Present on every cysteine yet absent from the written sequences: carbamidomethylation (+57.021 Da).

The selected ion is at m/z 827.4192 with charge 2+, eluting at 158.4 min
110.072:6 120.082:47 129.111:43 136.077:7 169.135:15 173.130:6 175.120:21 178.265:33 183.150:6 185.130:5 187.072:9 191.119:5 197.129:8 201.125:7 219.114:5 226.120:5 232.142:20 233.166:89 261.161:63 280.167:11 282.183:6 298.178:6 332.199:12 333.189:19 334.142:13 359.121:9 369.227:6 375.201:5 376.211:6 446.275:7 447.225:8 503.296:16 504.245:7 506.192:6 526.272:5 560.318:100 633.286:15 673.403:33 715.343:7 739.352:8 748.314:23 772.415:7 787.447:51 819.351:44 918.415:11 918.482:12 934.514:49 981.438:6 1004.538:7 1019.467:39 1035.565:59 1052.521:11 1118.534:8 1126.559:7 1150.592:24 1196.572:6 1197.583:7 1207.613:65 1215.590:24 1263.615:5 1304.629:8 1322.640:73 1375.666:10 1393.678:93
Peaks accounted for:
175.120 → y1
232.142 → y2
333.189 → y3
446.275 → y4
503.296 → y5
560.318 → y6
673.403 → y7
787.447 → y8
934.514 → y9
1035.565 → y10
1150.592 → y11
1207.613 → y12
1322.640 → y13
1393.678 → y14
261.161 → b2
332.199 → b3
447.225 → b4
504.245 → b5
981.438 → b9
1375.666 → y14-H2O
1304.629 → b13-NH3
233.166 → a2
187.072 → internal AD
191.119 → internal FA-CO
219.114 → internal FA
334.142 → internal FAD
359.121 → internal ADGD
120.082 → Imm-F
Likeliest peptide: LFADGDTFNIGGLTGR - 99%
Mods: none; Matched intensity: 68%; Order taken from the database: L1-F2

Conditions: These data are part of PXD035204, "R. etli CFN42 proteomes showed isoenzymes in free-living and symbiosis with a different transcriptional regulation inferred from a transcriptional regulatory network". Source species: Rhizobium etli CFN 42. The sample: strain: CFN42; material: bacteroids from root nodules; setting: symbiosis with Phaseolus vulgaris; time: 18 days post-inoculation. The peptides result from digestion with trypsin. Measured on LTQ (HCD).